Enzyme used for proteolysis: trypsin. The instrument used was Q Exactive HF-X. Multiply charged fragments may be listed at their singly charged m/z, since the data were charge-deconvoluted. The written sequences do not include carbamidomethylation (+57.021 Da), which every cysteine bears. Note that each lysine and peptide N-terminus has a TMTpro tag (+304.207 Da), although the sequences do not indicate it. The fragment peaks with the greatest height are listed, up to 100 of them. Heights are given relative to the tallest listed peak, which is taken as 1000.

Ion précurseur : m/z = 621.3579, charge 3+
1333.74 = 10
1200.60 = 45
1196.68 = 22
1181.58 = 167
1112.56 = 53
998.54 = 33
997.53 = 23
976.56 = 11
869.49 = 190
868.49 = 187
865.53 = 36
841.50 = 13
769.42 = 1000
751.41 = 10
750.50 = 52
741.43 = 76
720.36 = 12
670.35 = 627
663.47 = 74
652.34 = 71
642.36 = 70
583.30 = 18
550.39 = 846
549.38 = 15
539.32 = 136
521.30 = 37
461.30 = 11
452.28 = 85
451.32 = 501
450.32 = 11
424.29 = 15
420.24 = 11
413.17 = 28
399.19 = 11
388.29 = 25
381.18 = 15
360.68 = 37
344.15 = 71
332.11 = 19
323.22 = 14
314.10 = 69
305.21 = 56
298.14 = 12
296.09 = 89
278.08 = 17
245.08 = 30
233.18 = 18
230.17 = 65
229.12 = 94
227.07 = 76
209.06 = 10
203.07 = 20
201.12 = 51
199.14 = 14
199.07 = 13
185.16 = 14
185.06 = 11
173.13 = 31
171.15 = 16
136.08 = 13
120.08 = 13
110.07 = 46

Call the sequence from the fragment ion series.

The precursor, m/z 621.3579 with charge state 3+, has neutral mass 1861.052 Da.

Stepping through the y ions from the C-terminus, beginning from water plus a proton (19.018):
y1 451.32: +432.30 = K(+304.21)
y2 550.39: +99.07 = V
y3 663.47: +113.08 = L/I
y4 750.50: +87.03 = S
y5 865.53: +115.03 = D
Subtracting the last y ion from MH+: 996.53 = unidentified residues

For the b series, read from the N-terminus and start from a proton (1.007):
b1 452.28: +451.27 = F with the terminal +304.21
b2 539.32: +87.04 = S
b3 670.35: +131.03 = M
b4 769.42: +99.07 = V
b5 868.49: +99.07 = V
b6 997.53: +129.04 = E
b7 1112.56: +115.03 = D

The peptide matched here is FSMVVEDSIVK; its mass is calculated as 1861.052 Da. The masses do not tell L from I, so that choice is not read from the ladders.

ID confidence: 99%
Annotation:
ion	m/z
y1	451.32
y2	550.39
y3	663.47
y4	750.50
y5	865.53
b1	452.28
b2	539.32
b3	670.35
b4	769.42
b5	868.49
b6	997.53
b7	1112.56
y6-H2O	976.56
b2-H2O	521.30
b3-H2O	652.34
b4-H2O	751.41
b8-H2O	1181.58
a1	424.29
a3	642.36
a4	741.43
internal VV-CO	171.15
internal SI-CO	173.13
internal DS-H2O	185.06
internal VV	199.14
internal SI	201.12
internal DS	203.07
internal ED-H2O	227.07
internal VE	229.12
internal ED	245.08
internal EDS-H2O	314.10
internal EDS	332.11
internal VED	344.15
Imm-F	120.08
cleaved tag	305.21
b5 M+1	869.49